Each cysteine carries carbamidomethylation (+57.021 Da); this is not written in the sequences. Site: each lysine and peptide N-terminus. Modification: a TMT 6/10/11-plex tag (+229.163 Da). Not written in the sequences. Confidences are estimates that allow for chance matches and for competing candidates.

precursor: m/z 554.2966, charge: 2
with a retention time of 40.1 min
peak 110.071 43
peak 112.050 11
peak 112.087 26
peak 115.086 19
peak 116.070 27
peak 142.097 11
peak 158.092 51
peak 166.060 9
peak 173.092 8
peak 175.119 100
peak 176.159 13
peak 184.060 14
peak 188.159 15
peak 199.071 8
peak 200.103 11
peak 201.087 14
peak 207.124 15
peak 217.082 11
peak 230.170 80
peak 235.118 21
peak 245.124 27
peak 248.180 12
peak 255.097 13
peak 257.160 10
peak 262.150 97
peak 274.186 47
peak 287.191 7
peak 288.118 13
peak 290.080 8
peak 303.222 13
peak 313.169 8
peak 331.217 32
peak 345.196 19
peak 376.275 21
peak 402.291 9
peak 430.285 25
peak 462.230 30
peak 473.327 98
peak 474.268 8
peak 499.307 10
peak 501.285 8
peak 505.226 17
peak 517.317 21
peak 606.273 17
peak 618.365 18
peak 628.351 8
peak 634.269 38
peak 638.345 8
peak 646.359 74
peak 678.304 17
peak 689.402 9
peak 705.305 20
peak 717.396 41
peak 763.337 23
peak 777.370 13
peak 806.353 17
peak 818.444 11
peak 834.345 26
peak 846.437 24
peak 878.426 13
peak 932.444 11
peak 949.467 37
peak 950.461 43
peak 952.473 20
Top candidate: TVSEAESR - 99%
Modifications: only the fixed ones | Formula: C42[13C]4H79N12[15N]O18 | Theoretical neutral mass: 1106.5771 Da | Bonds covered: 7 of 7 | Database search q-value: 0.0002 | Neutral mass: 1106.579 Da | Residues whose order the peaks leave open: none
Peaks accounted for:
175.119 → y(1)
262.150 → y(2)
462.230 → y(4)
678.304 → y(6)
777.370 → y(7)
331.217 → b(1)
430.285 → b(2)
517.317 → b(3)
646.359 → b(4)
717.396 → b(5)
846.437 → b(6)
158.092 → y(1)-NH3
245.124 → y(2)-NH3
499.307 → b(3)-H2O
628.351 → b(4)-H2O
303.222 → a(1)
402.291 → a(2)
618.365 → a(4)
689.402 → a(5)
818.444 → a(6)
288.118 → internal-SEA
112.087 → imm R-NH3
230.170 → cleaved tag
Likely also present: DCEAEVR (2+, m/z 554.27): y(2) 274.186, y(4) 474.268, b(2) 505.226, b(3) 634.269, b(4) 705.305, y(6) 763.337, b(5) 834.345

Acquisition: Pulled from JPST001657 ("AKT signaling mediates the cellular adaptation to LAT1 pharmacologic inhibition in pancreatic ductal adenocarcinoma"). Organism of origin: Homo sapiens. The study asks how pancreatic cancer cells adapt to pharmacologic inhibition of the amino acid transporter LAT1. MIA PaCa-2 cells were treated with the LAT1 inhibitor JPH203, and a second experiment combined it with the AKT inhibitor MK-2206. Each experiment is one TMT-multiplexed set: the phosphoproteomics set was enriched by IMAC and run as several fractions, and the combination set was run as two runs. Recorded for this sample: strain: MIA PaCa-2; material: cells. Protease: trypsin. Acquired on Q Exactive.